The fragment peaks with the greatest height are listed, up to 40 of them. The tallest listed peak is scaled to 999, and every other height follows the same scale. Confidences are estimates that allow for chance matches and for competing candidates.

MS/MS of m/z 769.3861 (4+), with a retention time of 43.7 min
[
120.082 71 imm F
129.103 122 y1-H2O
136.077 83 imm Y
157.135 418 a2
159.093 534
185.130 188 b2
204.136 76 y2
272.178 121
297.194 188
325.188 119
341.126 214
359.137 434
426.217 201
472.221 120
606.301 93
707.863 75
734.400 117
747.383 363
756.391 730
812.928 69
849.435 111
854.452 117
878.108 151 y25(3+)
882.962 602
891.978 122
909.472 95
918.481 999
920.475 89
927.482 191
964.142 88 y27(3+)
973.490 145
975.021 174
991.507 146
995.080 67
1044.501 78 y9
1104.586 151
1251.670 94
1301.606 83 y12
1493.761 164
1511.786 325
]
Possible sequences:
1) AIEESGYRPGSEISLAIDAAASEFYKN(deam)GK (confidence 55%)
Precursor neutral mass: 3073.515 Da

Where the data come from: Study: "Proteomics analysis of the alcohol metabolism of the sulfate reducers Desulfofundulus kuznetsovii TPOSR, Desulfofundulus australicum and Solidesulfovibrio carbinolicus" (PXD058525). Sample details: material: cells; genotype: wild type; treatment: electron donor: methanol; dose: 20 mM; medium: sulfate basal medium with cobalt and vitamin B12; time: mid-exponential phase. The digesting enzyme was trypsin. Measured on Orbitrap Exploris 480 (HCD).